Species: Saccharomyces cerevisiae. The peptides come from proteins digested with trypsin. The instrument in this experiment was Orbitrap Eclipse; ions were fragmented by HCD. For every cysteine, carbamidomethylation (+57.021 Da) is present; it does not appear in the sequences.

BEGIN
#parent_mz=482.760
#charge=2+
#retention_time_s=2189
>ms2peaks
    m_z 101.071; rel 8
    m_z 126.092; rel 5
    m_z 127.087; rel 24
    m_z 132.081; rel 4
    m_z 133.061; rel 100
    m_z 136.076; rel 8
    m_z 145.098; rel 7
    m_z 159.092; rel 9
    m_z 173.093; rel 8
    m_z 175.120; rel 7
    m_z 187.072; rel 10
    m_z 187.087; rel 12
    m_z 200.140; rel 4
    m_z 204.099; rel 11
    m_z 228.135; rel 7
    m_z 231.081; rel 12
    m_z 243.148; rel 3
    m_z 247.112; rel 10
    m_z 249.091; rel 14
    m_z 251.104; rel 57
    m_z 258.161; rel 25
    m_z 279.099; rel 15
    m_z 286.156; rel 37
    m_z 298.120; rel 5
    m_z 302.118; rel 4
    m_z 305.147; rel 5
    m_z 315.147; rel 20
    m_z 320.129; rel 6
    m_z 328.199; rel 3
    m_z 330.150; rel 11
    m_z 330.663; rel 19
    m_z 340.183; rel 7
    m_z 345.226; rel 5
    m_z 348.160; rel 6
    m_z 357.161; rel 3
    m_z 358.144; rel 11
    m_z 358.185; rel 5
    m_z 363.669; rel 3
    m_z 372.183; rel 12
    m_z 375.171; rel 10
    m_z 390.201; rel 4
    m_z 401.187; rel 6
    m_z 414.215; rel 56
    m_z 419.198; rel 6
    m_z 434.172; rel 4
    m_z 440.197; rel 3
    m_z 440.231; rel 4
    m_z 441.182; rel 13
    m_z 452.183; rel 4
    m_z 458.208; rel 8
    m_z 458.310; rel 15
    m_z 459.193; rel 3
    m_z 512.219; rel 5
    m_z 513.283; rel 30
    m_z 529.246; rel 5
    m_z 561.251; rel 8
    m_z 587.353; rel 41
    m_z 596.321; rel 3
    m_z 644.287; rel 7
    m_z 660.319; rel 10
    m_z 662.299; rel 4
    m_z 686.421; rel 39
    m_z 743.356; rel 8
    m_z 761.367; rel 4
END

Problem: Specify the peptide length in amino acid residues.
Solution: 7 residues long.

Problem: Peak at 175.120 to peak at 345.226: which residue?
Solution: Observed difference: 170.106. Matching residue: lysine (K) with acetylation. Residue mass: 170.106.

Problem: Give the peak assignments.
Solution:
y1 175.120
y2 345.226
y3 458.310
y4 587.353
y5 686.421
b2 279.099
y2-NH3 328.199
a2 251.104
Imm-K(ac)-NH3 126.092
Imm-Y 136.076

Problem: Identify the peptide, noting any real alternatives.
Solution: DYVELK[Acetyl]R
Confidence: 99%